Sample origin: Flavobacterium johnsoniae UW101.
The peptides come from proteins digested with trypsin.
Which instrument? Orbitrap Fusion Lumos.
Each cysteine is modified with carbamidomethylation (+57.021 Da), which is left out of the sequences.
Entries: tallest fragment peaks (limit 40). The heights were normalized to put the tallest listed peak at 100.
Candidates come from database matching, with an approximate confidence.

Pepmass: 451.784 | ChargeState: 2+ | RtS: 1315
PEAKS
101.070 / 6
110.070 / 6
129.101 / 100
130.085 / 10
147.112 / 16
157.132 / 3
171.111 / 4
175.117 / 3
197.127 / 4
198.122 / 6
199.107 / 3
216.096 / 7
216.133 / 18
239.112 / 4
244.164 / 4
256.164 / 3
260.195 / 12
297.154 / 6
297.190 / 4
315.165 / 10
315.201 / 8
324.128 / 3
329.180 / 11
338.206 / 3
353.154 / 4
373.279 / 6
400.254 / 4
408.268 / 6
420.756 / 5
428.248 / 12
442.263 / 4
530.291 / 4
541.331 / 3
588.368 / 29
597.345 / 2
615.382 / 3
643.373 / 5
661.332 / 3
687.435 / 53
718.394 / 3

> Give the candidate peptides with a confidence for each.
SKVSQILK
Certainty: firm, 99%

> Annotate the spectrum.
101.070 Imm-Q, 129.101 y1-H2O, 130.085 y1-NH3, 147.112 y1, 198.122 b2-H2O, 199.107 b2-NH3, 216.096 int SQ, 216.133 b2, 260.195 y2, 297.154 int VSQ-H2O, 297.190 b3-H2O, 315.165 int VSQ, 315.201 b3, 329.180 int SQI, 373.279 y3, 408.268 y7^2, 428.248 int VSQI, 442.263 int SQIL, 530.291 b5, 588.368 y5, 615.382 a6, 643.373 b6, 687.435 y6

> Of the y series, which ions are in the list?
y1, y2, y3, y5, y6 and y7.

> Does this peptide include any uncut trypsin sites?
Yes, 1; the enzyme did not cut after K2.

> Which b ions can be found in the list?
b2, b3, b5 and b6.